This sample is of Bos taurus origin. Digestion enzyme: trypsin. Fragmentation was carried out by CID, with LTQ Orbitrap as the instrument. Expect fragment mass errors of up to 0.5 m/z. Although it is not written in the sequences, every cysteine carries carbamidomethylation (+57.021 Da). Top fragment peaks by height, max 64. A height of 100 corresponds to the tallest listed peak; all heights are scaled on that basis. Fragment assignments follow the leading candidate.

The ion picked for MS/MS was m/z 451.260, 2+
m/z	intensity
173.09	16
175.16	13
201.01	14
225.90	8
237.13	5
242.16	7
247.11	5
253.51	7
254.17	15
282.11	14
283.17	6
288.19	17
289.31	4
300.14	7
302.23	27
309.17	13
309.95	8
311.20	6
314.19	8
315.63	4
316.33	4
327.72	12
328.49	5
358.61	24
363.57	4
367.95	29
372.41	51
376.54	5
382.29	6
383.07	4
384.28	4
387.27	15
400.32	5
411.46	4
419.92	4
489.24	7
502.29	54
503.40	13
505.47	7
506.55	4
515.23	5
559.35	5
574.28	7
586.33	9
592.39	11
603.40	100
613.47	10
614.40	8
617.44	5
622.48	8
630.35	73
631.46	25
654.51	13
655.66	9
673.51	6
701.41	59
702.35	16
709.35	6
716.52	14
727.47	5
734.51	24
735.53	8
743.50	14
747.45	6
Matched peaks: 175.16 = y1 | 254.17 = b3-H2O | 288.19 = y2 | 315.63 = y5 2+ | 372.41 = y6 2+ | 382.29 = b4-H2O | 387.27 = y3 | 400.32 = b4 | 502.29 = y4 | 503.40 = y4 iso1 | 515.23 = b5 | 586.33 = a6 | 630.35 = y5 | 631.46 = y5 iso1 | 709.35 = b7-H2O | 727.47 = b7 | 743.50 = y6
Peptide call: GTIQDVLR
Confidence: high, 99%
Matched intensity: 36%
Backbone bonds with an ion: 6 of 7
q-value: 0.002
Neutral mass: 900.505 Da
Stretches of unproven order: G1-T2